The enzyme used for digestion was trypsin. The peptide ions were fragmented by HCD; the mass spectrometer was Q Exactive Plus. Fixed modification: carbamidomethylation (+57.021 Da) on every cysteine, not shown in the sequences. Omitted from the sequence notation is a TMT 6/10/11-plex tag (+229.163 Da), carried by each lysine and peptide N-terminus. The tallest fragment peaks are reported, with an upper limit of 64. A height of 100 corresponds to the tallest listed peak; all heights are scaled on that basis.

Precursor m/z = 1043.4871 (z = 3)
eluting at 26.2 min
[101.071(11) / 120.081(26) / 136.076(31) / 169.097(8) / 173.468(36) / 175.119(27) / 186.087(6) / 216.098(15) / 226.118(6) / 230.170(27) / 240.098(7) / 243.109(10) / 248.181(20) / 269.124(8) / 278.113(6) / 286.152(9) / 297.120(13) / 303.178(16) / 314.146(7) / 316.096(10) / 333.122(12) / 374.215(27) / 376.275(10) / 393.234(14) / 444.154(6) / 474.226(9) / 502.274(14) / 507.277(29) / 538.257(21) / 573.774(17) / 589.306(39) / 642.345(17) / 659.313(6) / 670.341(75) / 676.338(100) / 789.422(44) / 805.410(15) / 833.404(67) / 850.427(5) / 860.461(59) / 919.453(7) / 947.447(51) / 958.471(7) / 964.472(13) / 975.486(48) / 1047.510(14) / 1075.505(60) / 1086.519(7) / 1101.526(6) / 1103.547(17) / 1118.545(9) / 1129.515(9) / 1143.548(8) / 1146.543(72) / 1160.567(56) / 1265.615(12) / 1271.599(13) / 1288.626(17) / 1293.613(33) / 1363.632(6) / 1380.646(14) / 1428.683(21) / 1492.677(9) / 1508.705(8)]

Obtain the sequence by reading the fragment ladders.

Precursor m/z = 1043.4871, charge = 3+, neutral mass = 3127.439 Da.

In the y series, reading runs from the C-terminus and begins at water plus a proton (19.018):
y1 175.119: +156.101 = R
y2 303.178: +128.059 = Q
y3 374.215: +71.037 = A
y4 502.274: +128.059 = Q
y5 589.306: +87.032 = S
y6 676.338: +87.032 = S
y7 789.422: +113.084 = L/I
y8 860.461: +71.039 = A
y9 975.486: +115.025 = D
y10 1103.547: +128.061 = Q
y11 1160.567: +57.020 = G
y12 1288.626: +128.059 = Q
y14 1492.677: +204.051 = tentatively G + M(+15.99), order unknown
Mass difference, last y ion to MH+: 1635.77 = unidentified residues

Here is the b series, read from the N-terminus and starting from a proton (1.007):
b1 393.234: +392.227 = Y with the terminal +229.16
b2 507.277: +114.043 = N
b3 670.341: +163.064 = Y
b4 833.404: +163.063 = Y
b5 947.447: +114.043 = N
b6 1075.505: +128.058 = Q
b7 1146.543: +71.038 = A
b8 1293.613: +147.070 = F
b9 1380.646: +87.033 = S
b10 1508.705: +128.059 = Q

From b 1508.705, y 1492.677 and the neutral mass: 128.07 = Q

So far the sequence reads YNYYNQAFSQQ[204.051 Da]QGQDALSSQAQR, with masses in place of the unread parts. Mass does not tell L from I, so L stands for either.

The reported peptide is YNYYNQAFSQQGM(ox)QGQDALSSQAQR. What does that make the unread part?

- GM(ox): calculated 204.057, observed 204.051
Whole peptide: calculated 3127.426 Da, measured 3127.439.

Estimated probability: 0.99
Fragment annotation: 676.338 (y6); 670.341 (b3); 1146.543 (b7); 833.404 (b4); 1075.505 (b6); 860.461 (y8); 1160.567 (y11); 947.447 (b5); 975.486 (y9); 789.422 (y7); 589.306 (y5); 1293.613 (b8); 136.076 (immonium Y); 507.277 (b2); 175.119 (y1); 374.215 (y3); 230.170 (intact tag); 120.081 (immonium F); 1428.683 (y14-CH4SO); 1103.547 (y10); 1288.626 (y12); 642.345 (a3); 303.178 (y2); 216.098 (int. SQ); 805.410 (a4); 1047.510 (a6); 1380.646 (b9); 393.234 (b1); 502.274 (y4); 1271.599 (y12-NH3); 1265.615 (a8); 333.122 (int. QGM(ox)); 101.071 (immonium Q); 243.109 (int. NQ); 1118.545 (a7); 1129.515 (b7-NH3); 286.152 (y2-NH3); 1492.677 (y14); 1143.548 (y11-NH3); 1508.705 (b10); 314.146 (int. NQA); 919.453 (a5); 1086.519 (y10-NH3); 186.087 (int. QG); 659.313 (y6-NH3); 278.113 (int. NY)